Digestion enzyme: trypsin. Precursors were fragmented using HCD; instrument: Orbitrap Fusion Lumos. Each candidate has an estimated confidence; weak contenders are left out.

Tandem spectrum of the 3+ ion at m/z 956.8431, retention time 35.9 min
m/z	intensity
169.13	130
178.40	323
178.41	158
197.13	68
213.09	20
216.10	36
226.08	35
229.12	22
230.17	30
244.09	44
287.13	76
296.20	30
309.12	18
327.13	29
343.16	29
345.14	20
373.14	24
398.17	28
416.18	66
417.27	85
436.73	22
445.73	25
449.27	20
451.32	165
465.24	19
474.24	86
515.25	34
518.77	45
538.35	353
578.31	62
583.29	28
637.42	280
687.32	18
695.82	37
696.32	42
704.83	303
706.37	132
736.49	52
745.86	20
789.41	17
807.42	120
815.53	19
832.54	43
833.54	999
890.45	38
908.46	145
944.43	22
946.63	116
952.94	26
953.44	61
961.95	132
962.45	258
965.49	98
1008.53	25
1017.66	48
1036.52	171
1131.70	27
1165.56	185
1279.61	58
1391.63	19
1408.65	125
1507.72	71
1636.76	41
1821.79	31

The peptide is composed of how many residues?
Residues: 22.

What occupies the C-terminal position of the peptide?
K, that is, lysine.

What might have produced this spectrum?
[TMTpro]-GSEQTTGAENEVETNALPVVSK[TMTpro] - firm, 99%

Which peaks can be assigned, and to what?
y1+ at 451.32, y2+ at 538.35, y3+ at 637.42, y4+ at 736.49, y5+ at 833.54, y5++ at 417.27, y6+ at 946.63, y7+ at 1017.66, y8+ at 1131.70, b2+ at 449.27, b3+ at 578.31, b4+ at 706.37, b5+ at 807.42, b6+ at 908.46, b7+ at 965.49, b8+ at 1036.52, b9+ at 1165.56, b10+ at 1279.61, b11+ at 1408.65, b12+ at 1507.72, b13+ at 1636.76, y5-H2O+ at 815.53, b5-H2O+ at 789.41, b6-H2O+ at 890.45, b11-NH3+ at 1391.63, a8+ at 1008.53, int PV-CO at 169.13, int PV at 197.13, int TN at 216.10, int EN-H2O at 226.08, int EV at 229.12, int EN at 244.09, int TNA at 287.13, int PVV at 296.20, int SEQ-H2O at 327.13, int NEV at 343.16, int SEQ at 345.14, int ENE at 373.14, int ETNA at 416.18

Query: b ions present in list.
b2, b3, b4, b5, b6, b7, b8, b9, b10, b11, b12 and b13.

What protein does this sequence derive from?
Claspin (CLSPN, Q9HAW4), residues 364 to 385.

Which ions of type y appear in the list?
y1, y2, y3, y4, y5, y6, y7 and y8.

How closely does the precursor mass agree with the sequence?
The theoretical value, m/z 956.8409, yields a relative error of +2.3 ppm.